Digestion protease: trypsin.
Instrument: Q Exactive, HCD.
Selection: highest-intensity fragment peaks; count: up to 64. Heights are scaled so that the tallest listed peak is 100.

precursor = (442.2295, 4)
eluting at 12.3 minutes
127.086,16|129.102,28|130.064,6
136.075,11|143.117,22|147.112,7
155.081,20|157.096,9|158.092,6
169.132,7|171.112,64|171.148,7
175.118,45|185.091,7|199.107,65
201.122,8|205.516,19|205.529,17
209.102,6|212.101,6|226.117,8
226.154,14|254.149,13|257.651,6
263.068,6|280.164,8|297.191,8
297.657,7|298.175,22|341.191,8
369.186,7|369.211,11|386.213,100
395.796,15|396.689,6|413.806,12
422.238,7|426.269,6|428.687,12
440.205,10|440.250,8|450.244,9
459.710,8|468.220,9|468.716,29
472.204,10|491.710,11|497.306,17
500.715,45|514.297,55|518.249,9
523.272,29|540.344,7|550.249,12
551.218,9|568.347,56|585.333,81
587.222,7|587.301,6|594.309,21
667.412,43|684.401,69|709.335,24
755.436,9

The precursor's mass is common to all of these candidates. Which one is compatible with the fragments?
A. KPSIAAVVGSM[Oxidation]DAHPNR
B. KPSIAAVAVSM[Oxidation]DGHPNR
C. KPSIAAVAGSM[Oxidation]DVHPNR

A, peptide KPSIAAVVGSM[Oxidation]DAHPNR.

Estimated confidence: 0.99
Matched peaks: 157.10 (b3²⁺); 158.09 (y1-NH3); 175.12 (y1); 226.15 (b2); 280.16 (int. PSI-H2O); 297.66 (y5²⁺); 298.18 (int. PSI); 369.19 (y3-NH3); 369.21 (int. PSIA); 386.21 (y3); 396.69 (y7-CH4SO²⁺); 426.27 (b4); 428.69 (y7²⁺); 440.21 (y8-CH4SO²⁺); 440.25 (int. PSIAA); 468.72 (y9-CH4SO²⁺); 472.20 (y8²⁺); 491.71 (y9-H2O²⁺); 497.31 (b5); 500.72 (y9²⁺); 518.25 (y10-CH4SO²⁺); 523.27 (y4); 540.34 (a6); 550.25 (y10²⁺); 568.35 (b6); 594.31 (y5); 667.41 (b7); 709.34 (y6)